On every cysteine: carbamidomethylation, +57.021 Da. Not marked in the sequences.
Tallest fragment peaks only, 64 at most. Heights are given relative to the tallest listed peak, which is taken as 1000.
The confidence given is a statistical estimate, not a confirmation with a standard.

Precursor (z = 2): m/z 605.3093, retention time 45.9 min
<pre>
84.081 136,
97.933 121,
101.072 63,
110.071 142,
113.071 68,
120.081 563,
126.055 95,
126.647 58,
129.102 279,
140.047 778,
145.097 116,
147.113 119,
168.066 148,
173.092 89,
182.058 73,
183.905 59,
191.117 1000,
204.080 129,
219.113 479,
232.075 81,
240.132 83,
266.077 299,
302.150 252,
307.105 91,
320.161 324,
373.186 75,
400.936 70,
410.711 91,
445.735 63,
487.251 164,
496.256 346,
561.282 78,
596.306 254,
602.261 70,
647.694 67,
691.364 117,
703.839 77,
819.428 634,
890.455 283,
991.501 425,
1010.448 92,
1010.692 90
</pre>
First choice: AFTAGADATKEK
Confidence: very likely, 90%
Formula: C52H84N14O19; Cleavages seen: 5 of 11; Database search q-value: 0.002; From protein: Uncharacterized protein (NEMVEDRAFT_v1g240344, A7RS81); Position in protein: 396-407; Species: Nematostella vectensis; Neutral mass: 1208.604 Da; Stretches of unproven order: A1-F2, G5-A6, D7-E11
Assignments: imm. K-NH3 84.081 | imm. F 120.081 | y1-H2O 129.102 | internal TA-CO 145.097 | y1 147.113 | internal TA 173.092 | a2 191.117 | b2 219.113 | b3-H2O 302.150 | b3 320.161 | b4-H2O 373.186 | y9++ 445.735 | y10-H2O++ 487.251 | y10++ 496.256 | y11-NH3++ 561.282 | parent-H2O++ 596.306 | y6 691.364 | y8 819.428 | y9 890.455 | y10 991.501

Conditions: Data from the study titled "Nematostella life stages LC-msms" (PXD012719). The sample was prepared from Nematostella vectensis. Peptides were generated by digestion with trypsin. Mass spectrometer Q Exactive, fragmentation HCD.